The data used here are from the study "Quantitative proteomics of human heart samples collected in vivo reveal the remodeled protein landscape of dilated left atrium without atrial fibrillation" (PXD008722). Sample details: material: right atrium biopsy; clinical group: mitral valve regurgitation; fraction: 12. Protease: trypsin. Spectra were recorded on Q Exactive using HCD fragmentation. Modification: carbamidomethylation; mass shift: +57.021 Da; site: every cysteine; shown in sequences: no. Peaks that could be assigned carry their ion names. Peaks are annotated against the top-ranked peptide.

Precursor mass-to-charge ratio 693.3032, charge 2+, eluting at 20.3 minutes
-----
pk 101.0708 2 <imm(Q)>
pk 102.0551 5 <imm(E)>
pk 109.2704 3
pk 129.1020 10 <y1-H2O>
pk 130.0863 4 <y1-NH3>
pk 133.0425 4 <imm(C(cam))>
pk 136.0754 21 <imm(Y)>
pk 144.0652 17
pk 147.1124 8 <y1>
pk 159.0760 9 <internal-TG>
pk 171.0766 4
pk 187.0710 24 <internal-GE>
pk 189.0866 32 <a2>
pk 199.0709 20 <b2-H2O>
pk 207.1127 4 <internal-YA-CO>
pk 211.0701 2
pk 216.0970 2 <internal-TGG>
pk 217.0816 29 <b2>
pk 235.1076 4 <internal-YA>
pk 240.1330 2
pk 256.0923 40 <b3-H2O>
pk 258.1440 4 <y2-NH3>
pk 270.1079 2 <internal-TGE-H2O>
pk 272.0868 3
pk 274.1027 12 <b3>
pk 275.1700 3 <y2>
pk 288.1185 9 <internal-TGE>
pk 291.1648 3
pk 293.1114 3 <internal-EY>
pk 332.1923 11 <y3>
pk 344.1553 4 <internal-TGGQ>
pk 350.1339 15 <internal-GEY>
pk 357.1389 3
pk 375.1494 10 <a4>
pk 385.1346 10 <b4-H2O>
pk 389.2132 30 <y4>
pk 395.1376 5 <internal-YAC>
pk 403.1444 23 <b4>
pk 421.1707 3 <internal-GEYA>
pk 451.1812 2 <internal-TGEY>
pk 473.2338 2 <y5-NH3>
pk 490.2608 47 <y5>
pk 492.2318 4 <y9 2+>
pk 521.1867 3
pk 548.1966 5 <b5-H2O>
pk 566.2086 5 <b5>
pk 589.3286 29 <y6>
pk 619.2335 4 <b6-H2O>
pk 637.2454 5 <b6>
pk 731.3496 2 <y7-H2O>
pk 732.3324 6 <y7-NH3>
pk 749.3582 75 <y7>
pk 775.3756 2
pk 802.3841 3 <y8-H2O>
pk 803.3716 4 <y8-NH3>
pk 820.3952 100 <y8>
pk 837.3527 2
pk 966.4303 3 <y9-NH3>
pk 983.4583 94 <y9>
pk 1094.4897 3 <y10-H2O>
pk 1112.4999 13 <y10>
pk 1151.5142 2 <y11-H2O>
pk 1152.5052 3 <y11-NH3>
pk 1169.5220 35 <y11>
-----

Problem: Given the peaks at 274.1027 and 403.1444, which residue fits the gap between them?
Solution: The gap equals 129.0417 and corresponds to glutamate (E), which has a residue mass of 129.0426.

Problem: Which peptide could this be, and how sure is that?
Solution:
1) DTGEYACVTGGQK (99%)